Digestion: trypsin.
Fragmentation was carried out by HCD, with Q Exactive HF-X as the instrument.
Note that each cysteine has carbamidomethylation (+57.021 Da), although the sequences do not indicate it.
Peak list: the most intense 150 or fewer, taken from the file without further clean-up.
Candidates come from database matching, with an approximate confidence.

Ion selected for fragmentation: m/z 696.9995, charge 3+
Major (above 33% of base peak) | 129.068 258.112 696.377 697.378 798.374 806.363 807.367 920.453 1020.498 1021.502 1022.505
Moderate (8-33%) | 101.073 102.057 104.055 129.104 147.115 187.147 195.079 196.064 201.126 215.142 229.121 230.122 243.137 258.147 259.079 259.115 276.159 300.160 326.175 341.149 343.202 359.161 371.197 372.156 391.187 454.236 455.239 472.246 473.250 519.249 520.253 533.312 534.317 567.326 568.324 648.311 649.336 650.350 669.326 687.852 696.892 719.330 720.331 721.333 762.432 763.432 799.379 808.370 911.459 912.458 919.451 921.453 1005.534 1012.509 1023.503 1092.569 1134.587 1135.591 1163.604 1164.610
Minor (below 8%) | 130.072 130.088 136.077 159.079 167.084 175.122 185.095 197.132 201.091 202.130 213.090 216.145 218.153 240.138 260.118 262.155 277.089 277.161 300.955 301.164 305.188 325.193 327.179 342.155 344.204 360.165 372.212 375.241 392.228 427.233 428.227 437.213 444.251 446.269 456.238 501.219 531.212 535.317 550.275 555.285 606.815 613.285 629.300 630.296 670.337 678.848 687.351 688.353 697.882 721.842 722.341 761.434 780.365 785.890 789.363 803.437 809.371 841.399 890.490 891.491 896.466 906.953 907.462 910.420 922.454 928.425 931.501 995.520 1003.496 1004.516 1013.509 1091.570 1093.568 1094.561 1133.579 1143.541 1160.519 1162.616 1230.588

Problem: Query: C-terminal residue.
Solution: Lysine, i.e. K.

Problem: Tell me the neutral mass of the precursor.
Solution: It comes to 2087.977 Da, via (m/z − 1.00728) × 3.

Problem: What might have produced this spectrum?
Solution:
1) EM(ox)LEKPN(deam)SMTLENYSSAK, fairly confident, 90%

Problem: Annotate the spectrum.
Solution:
| m/z | ion |
|---|---|
| 147.115 | y1 |
| 218.153 | y2 |
| 305.188 | y3 |
| 555.285 | y5 |
| 669.326 | y6 |
| 798.374 | y7 |
| 911.459 | y8 |
| 1012.509 | y9 |
| 1230.588 | y11 |
| 785.890 | y14^2 |
| 906.953 | y16^2 |
| 277.089 | b2 |
| 129.104 | y1-H2O |
| 130.088 | y1-NH3 |
| 201.126 | y2-NH3 |
| 780.365 | y7-H2O |
| 841.399 | y15-H2O^2 |
| 213.090 | b2-CH4SO |
| 259.079 | b2-H2O |
| 326.175 | b3-CH4SO |
| 629.300 | b5-H2O |
| 928.425 | b8-H2O |
| 1160.519 | b10-H2O |
| 102.057 | a1 |
| 104.055 | immonium M |
| 136.077 | immonium Y |
| 202.130 | y2-NH3+i |
| 327.179 | b3-CH4SO+i |
| 799.379 | y7+i |
| 907.462 | y16^2+i |
| 912.458 | y8+i |
| 1013.509 | y9+i |